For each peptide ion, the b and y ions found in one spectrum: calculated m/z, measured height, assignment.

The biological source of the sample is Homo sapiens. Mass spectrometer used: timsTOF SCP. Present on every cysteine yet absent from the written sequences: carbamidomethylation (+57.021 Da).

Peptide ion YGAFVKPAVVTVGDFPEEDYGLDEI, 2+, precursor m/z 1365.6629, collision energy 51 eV
292.129[100] = b3
439.198[54] = b4
538.266[58] = b5
546.277[52] = y5
666.361[40] = b6
709.340[66] = y6
824.367[32] = y7
834.451[42] = b8
933.519[47] = b9
953.410[54] = y8
1032.588[62] = b10
1179.505[29] = y10
1232.704[51] = b12
1551.821[6] = b15

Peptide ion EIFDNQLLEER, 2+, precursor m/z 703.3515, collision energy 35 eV
243.134[63] = b2
433.204[100] = y3
546.288[18] = y4
619.272[86] = b5
659.372[91] = y5
787.431[76] = y6
901.474[54] = y7
1016.501[60] = y8
1163.569[36] = y9

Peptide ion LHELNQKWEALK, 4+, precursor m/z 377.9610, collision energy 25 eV
251.150[83] = b2
331.234[100] = y3
380.193[46] = b3
387.729[98] = y6 2+
460.277[22] = y4
493.277[55] = b4
607.320[7] = b5

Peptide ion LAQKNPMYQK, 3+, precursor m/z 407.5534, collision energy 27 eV
275.171[68] = y2
313.187[64] = b3
438.235[79] = y3
441.282[48] = b4
554.284[63] = y9 2+
555.325[54] = b5
666.328[50] = y5
780.371[60] = y6
908.466[18] = y7
1036.524[100] = y8